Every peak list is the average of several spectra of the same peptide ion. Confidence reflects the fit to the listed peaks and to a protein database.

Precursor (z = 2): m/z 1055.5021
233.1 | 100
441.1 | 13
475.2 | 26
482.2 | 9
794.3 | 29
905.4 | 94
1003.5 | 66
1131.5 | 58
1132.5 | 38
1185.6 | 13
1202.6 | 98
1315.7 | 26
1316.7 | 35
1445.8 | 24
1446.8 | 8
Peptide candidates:
#1 M(+15.99)ISTSEEIAQVGTISAN(+0.98)GER (45%)
#2 M(+15.99)ISTSEEIAQ(+0.98)VGTISANGER (10%)
#3 something unlisted (45%)
Annotation under the best match: 905.4 (y9), 1132.5 (y11), 1316.7 (y13), 1445.8 (y14), 794.3 (b7), 1185.6 (y12-H2O), 233.1 (a2), 1446.8 (y14+i)

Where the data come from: Species of origin: Zea mays. The method of fragmentation was HCD. The fragment scans are low resolution (about ±0.5 m/z).